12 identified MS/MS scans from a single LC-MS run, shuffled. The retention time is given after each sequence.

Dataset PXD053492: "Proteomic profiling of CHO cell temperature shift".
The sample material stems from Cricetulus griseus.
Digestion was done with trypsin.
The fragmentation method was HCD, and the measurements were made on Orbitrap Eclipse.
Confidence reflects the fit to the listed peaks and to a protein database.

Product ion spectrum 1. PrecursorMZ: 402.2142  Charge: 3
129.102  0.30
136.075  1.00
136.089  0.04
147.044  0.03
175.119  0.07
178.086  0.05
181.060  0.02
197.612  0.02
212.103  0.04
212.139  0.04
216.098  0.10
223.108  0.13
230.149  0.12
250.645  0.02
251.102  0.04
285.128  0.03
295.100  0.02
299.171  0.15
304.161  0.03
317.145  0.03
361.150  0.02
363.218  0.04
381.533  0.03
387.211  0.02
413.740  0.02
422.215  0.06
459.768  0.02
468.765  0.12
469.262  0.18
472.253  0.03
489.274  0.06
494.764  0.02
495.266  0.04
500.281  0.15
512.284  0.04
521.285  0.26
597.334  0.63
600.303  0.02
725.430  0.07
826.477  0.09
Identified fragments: 175.119 -> y1 | 304.161 -> y2 | 500.281 -> y4 | 250.645 -> y4(2+) | 597.334 -> y5 | 299.171 -> y5(2+) | 725.430 -> y6 | 363.218 -> y6(2+) | 826.477 -> y7 | 413.740 -> y7(2+) | 521.285 -> y9(2+) | 251.102 -> b2 | 468.765 -> y8-H2O(2+) | 469.262 -> y8-NH3(2+) | 512.284 -> y9-H2O(2+) | 361.150 -> b3-H2O | 223.108 -> a2 | 212.139 -> internal TK-H2O | 216.098 -> internal SQ | 230.149 -> internal TK | 317.145 -> internal SQT | 136.075 -> imm. Y
What it could be:
1. YSQTKPPVER, probability 99%
tR = 16.5 min

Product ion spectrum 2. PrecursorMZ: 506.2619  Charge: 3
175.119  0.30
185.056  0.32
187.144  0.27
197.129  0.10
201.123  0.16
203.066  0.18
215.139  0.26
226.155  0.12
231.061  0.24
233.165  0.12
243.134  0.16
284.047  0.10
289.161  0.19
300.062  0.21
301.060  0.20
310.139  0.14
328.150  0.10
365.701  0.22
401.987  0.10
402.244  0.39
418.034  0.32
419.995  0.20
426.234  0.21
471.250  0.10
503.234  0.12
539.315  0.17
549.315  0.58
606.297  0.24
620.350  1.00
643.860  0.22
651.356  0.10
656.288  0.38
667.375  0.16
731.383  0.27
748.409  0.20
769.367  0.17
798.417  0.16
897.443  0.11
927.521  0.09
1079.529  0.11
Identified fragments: 175.119 -> y1 | 289.161 -> y2 | 402.244 -> y3 | 549.315 -> y4 | 620.350 -> y5 | 748.409 -> y6 | 643.860 -> y11(2+) | 231.061 -> b2 | 656.288 -> b6 | 769.367 -> b7 | 897.443 -> b8 | 731.383 -> y6-NH3 | 606.297 -> b11-NH3(2+) | 203.066 -> a2 | 226.155 -> internal PK | 426.234 -> internal PKEA | 539.315 -> internal PKEAL | 667.375 -> internal PKEALQ
What it could be:
1. DDPKEALQAFLNR, probability 99%
tR = 95.6 min

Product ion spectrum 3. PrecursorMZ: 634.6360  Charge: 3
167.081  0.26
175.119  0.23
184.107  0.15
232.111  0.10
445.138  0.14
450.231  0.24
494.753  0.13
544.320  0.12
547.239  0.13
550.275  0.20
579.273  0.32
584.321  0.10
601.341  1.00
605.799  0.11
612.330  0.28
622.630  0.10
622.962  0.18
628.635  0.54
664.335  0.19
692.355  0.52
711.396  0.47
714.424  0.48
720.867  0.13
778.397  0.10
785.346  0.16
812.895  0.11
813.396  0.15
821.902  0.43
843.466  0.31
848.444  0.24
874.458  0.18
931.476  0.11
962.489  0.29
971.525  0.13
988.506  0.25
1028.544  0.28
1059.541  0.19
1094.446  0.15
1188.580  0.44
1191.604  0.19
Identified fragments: 175.119 -> y1 | 450.231 -> y4 | 579.273 -> y5 | 692.355 -> y6 | 848.444 -> y8 | 962.489 -> y9 | 550.275 -> y10(2+) | 664.335 -> y12(2+) | 720.867 -> y13(2+) | 821.902 -> y15(2+) | 605.799 -> y11-H2O(2+) | 812.895 -> y15-H2O(2+) | 813.396 -> y15-NH3(2+) | 445.138 -> b4-NH3 | 785.346 -> b7-H2O | 1094.446 -> b10-NH3 | 547.239 -> b10-H2O(2+) | 232.111 -> a2 | 628.635 -> p-H2O(3+)
What it could be:
1. QMSDLVEHNGVLESSTR, probability 99%
Further peaks fit a co-eluting peptide: VRPC[Carbamidomethyl]VVYGGAEIGQQIR [z=3] - 544.320 -> y4 | 601.341 -> y5 | 612.330 -> b5 | 711.396 -> b6 | 714.424 -> y6 | 843.466 -> y7 | 874.458 -> b7 | 931.476 -> b8 | 971.525 -> y9 | 988.506 -> b9 | 1028.544 -> y10 | 1059.541 -> b10 | 1188.580 -> b11 | 1191.604 -> y11
tR = 64.9 min

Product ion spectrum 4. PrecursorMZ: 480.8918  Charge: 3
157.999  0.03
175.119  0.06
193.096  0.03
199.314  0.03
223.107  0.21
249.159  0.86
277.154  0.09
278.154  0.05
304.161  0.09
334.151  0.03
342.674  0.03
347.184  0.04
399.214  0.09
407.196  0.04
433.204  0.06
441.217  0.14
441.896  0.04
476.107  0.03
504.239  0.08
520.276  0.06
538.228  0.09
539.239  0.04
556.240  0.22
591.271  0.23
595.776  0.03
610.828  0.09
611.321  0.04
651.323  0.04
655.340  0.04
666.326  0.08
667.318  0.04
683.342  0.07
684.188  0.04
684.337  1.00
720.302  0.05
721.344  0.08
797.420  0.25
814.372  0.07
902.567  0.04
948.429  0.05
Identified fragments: 175.119 -> y1 | 304.161 -> y2 | 433.204 -> y3 | 504.239 -> y4 | 591.271 -> y5 | 720.302 -> y6 | 948.429 -> y8 | 595.776 -> y10(2+) | 721.344 -> b6 | 223.107 -> a2
What it could be:
1. SYNKDLESAEER, probability 99%
Further peaks fit a co-eluting peptide: YIKDYMK [z=2] - 277.154 -> b2 | 278.154 -> y2 | 441.217 -> y3 | 520.276 -> b4 | 556.240 -> y4 | 683.342 -> b5 | 684.337 -> y5 | 797.420 -> y6 | 814.372 -> b6
tR = 32.9 min

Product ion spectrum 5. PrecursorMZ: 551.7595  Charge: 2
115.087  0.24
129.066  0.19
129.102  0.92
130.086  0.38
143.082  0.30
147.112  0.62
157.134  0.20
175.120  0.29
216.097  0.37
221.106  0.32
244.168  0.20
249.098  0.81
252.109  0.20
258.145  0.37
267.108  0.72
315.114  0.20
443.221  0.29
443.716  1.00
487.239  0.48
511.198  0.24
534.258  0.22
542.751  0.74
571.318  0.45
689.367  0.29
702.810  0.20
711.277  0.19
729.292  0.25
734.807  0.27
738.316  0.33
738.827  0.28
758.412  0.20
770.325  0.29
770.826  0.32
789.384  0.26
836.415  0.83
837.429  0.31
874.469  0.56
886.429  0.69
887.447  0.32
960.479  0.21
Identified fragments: 147.112 -> y1 | 836.415 -> y7 | 487.239 -> y8(2+) | 267.108 -> b2 | 129.102 -> y1-H2O | 130.086 -> y1-NH3 | 258.145 -> y2-NH3 | 249.098 -> b2-H2O | 711.277 -> b6-H2O | 542.751 -> p-H2O(2+)
What it could be:
1. EHFDAEVQK, probability 99%
tR = 28.2 min

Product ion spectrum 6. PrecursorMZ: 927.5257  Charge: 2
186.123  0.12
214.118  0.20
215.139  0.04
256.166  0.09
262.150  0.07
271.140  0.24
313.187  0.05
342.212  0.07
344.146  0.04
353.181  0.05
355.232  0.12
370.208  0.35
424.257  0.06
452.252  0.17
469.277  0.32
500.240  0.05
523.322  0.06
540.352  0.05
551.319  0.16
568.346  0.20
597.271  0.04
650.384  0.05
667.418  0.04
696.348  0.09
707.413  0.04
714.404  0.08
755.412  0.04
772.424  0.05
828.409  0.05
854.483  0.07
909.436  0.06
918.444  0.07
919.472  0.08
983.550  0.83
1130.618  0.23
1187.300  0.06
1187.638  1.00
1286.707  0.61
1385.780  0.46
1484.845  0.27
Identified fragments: 262.150 -> y2 | 983.550 -> y9 | 1130.618 -> y10 | 1187.638 -> y11 | 1286.707 -> y12 | 1385.780 -> y13 | 1484.845 -> y14 | 214.118 -> b2 | 271.140 -> b3 | 370.208 -> b4 | 469.277 -> b5 | 568.346 -> b6 | 667.418 -> b7 | 353.181 -> b4-NH3 | 452.252 -> b5-NH3 | 551.319 -> b6-NH3 | 650.384 -> b7-NH3 | 707.413 -> b8-NH3 | 854.483 -> b9-NH3 | 186.123 -> a2 | 342.212 -> a4 | 540.352 -> a6 | 256.166 -> internal VGV | 355.232 -> internal VGVV
What it could be:
1. NVGVVVVGFPATPIIESR, probability 99%
tR = 113.5 min

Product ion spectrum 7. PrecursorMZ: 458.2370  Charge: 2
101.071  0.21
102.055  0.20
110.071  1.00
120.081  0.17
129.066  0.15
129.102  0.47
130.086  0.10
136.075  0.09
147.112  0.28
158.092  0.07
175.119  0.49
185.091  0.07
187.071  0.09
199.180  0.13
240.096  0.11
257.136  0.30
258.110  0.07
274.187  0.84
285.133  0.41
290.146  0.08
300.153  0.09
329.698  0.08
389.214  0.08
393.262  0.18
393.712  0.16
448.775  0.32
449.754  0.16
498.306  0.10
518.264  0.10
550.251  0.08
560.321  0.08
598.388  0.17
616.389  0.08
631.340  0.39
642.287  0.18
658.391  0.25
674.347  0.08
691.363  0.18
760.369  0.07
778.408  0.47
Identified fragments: 175.119 -> y1 | 274.187 -> y2 | 389.214 -> y3 | 631.340 -> y5 | 778.408 -> y6 | 285.133 -> b2 | 642.287 -> b5 | 158.092 -> y1-NH3 | 257.136 -> a2 | 102.055 -> imm. E | 110.071 -> imm. H | 120.081 -> imm. F
What it could be:
1. HFIEDVR, probability 99%
tR = 37.1 min

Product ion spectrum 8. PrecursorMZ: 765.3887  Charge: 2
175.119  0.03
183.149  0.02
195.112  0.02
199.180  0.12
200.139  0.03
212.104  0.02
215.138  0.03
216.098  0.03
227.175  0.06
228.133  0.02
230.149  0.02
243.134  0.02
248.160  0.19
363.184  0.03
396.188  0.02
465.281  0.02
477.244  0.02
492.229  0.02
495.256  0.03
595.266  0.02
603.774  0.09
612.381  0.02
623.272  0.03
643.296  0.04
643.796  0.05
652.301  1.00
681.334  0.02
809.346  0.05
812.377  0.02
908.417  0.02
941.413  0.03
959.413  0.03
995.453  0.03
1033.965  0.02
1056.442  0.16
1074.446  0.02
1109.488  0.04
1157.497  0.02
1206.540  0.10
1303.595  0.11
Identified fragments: 248.160 -> y2 | 363.184 -> y3 | 492.229 -> y4 | 623.272 -> y5 | 809.346 -> y6 | 908.417 -> y7 | 995.453 -> y8 | 1109.488 -> y9 | 1206.540 -> y10 | 603.774 -> y10(2+) | 1303.595 -> y11 | 652.301 -> y11(2+) | 227.175 -> b2 | 230.149 -> y2-H2O | 595.266 -> y10-NH3(2+) | 643.296 -> y11-H2O(2+) | 199.180 -> a2 | 195.112 -> internal PP | 212.104 -> internal PN | 396.188 -> internal PPNS | 495.256 -> internal PPNSV | 681.334 -> internal PPNSVW | 643.796 -> y11-H2O(2+) isotope
What it could be:
1. ILPPNSVWMEDTK, probability 99%
tR = 83.8 min

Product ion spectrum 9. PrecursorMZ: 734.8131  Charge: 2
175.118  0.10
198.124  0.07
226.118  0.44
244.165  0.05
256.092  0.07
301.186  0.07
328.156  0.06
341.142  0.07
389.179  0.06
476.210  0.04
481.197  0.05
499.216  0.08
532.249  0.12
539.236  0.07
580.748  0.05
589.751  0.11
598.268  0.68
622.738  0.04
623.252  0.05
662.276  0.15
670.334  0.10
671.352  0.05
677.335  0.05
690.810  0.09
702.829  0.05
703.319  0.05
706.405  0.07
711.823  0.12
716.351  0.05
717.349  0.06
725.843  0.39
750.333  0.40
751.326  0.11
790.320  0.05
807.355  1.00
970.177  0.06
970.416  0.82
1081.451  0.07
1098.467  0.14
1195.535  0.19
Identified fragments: 175.118 -> y1 | 539.236 -> y4 | 750.333 -> y6 | 807.355 -> y7 | 970.416 -> y8 | 1098.467 -> y9 | 1195.535 -> y10 | 598.268 -> y10(2+) | 499.216 -> b5 | 662.276 -> b6 | 1081.451 -> y9-NH3 | 589.751 -> y10-NH3(2+) | 256.092 -> b3-H2O | 198.124 -> internal PQ-CO | 226.118 -> internal PQ | 341.142 -> internal DPQ | 389.179 -> internal PQY
What it could be:
1. GTDPQYGPNGC[Carbamidomethyl]FR, probability 99%
tR = 50.6 min

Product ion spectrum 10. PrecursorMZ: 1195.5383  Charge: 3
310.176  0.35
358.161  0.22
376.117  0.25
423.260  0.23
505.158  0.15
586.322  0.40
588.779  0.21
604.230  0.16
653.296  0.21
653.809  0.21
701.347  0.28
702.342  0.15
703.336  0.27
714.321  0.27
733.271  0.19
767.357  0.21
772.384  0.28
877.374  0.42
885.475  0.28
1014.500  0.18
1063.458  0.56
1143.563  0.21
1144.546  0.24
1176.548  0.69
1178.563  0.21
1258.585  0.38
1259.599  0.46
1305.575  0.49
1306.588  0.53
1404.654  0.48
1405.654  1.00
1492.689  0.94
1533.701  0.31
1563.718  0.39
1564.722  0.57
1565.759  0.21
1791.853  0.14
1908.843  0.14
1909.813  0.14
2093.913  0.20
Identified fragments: 310.176 -> y2 | 423.260 -> y3 | 586.322 -> y4 | 701.347 -> y5 | 772.384 -> y6 | 885.475 -> y7 | 1014.500 -> y8 | 1143.563 -> y9 | 1258.585 -> y10 | 1405.654 -> y11 | 703.336 -> y11(2+) | 1492.689 -> y12 | 1563.718 -> y13 | 1791.853 -> y15 | 714.321 -> b6 | 877.374 -> b7 | 1063.458 -> b8 | 1176.548 -> b9 | 588.779 -> b9(2+) | 1305.575 -> b10 | 653.296 -> b10(2+) | 1404.654 -> b11 | 1533.701 -> b12 | 767.357 -> b12(2+) | 1908.843 -> b15 | 358.161 -> internal EVE | 376.117 -> internal MED | 505.158 -> internal EMED | 1259.599 -> y10 isotope | 1306.588 -> b10 isotope | 1564.722 -> y13 isotope
What it could be:
1. HYNLGEYWIEVEMEDLASFDEELADYLYK, probability 99%
tR = 144.6 min

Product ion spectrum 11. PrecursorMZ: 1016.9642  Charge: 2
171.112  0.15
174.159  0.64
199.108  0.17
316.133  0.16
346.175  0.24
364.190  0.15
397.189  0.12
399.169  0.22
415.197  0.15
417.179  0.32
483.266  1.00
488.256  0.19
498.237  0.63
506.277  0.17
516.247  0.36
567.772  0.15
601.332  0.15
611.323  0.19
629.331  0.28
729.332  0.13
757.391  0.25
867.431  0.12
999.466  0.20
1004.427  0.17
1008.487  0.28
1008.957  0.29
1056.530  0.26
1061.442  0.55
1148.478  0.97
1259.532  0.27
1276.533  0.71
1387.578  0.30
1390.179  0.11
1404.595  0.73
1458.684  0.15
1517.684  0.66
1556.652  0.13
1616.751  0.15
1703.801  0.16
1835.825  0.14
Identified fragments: 483.266 -> y5 | 729.332 -> y7 | 1004.427 -> y10 | 1061.442 -> y11 | 1148.478 -> y12 | 1276.533 -> y13 | 1404.595 -> y14 | 1517.684 -> y15 | 1616.751 -> y16 | 199.108 -> b2 | 417.179 -> b4 | 516.247 -> b5 | 629.331 -> b6 | 757.391 -> b7 | 1387.578 -> y14-NH3 | 399.169 -> b4-H2O | 498.237 -> b5-H2O | 611.323 -> b6-H2O | 867.431 -> b8-H2O | 171.112 -> a2 | 488.256 -> a5 | 601.332 -> a6 | 316.133 -> internal PMS | 415.197 -> internal PMSV
What it could be:
1. TPMSVLQQSGGSMMDGPGPR, probability 99%
tR = 84.4 min

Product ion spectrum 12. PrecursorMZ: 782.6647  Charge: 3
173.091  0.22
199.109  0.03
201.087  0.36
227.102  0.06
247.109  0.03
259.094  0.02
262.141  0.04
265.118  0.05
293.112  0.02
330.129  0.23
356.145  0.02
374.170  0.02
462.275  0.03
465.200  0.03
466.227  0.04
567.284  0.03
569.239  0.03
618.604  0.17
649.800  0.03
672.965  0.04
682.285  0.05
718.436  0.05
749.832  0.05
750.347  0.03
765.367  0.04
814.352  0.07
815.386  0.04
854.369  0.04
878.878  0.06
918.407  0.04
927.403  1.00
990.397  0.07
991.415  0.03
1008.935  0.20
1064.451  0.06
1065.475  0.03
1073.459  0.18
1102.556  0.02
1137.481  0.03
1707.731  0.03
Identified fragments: 262.141 -> y2 | 466.227 -> y4 | 567.284 -> y5 | 649.800 -> y11(2+) | 749.832 -> y13(2+) | 814.352 -> y14(2+) | 878.878 -> y15(2+) | 927.403 -> y16(2+) | 1008.935 -> y17(2+) | 1073.459 -> y18(2+) | 201.087 -> b2 | 330.129 -> b3 | 918.407 -> y16-H2O(2+) | 1064.451 -> y18-H2O(2+) | 173.091 -> a2 | 199.109 -> internal PE-CO | 227.102 -> internal PE | 259.094 -> internal EE | 265.118 -> internal EY-CO | 293.112 -> internal EY | 356.145 -> internal PEE
What it could be:
1. AEEYPEEAEEREESTTGFDK, probability 99%
tR = 56.7 min